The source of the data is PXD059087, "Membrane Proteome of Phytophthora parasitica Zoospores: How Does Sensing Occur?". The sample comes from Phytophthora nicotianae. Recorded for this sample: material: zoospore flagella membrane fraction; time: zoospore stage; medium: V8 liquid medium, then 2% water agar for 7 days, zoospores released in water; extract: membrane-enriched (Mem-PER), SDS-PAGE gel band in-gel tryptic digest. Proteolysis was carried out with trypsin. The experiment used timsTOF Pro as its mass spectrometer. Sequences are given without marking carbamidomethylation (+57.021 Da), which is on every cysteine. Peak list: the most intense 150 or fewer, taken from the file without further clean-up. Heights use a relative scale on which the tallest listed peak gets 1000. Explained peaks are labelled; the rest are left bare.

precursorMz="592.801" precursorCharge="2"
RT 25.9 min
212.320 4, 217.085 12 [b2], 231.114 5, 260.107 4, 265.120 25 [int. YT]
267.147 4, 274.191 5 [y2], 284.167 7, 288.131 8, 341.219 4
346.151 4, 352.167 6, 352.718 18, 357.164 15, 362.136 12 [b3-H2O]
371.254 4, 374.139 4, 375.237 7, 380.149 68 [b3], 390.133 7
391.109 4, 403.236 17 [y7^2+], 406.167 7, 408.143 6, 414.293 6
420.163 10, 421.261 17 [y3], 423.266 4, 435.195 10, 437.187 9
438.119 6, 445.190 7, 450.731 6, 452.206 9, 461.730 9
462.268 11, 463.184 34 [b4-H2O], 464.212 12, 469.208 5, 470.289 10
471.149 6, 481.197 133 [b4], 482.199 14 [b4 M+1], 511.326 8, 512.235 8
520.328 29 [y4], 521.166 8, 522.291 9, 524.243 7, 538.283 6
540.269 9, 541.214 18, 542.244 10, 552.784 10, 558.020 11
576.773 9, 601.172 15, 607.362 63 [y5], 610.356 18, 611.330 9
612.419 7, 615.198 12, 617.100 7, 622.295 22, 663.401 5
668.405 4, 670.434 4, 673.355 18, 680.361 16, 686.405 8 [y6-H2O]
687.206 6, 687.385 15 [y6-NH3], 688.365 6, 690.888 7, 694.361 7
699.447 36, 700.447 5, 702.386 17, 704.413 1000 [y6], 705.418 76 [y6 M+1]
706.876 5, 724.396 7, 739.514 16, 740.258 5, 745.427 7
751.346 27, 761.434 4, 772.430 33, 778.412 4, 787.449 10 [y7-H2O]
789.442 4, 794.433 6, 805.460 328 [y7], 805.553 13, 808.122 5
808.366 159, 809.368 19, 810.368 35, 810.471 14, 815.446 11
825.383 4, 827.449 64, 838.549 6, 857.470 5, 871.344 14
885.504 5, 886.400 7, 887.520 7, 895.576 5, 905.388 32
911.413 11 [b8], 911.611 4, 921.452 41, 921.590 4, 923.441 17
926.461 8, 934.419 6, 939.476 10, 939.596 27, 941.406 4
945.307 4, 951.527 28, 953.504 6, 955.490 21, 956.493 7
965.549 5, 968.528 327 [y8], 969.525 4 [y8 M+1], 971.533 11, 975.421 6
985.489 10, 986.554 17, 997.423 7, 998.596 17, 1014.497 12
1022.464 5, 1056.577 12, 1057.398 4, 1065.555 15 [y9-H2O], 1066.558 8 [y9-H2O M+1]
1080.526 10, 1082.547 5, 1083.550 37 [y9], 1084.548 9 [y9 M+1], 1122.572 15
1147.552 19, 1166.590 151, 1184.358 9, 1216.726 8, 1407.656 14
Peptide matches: {"TDYTPSVFVR": "99%"}
Molecular formula: C54H81N13O17 | Calculated mass: 1183.5873 Da | Explained intensity: 58% | Backbone bonds with an ion: 8 of 9 | Observed mass: 1183.587 Da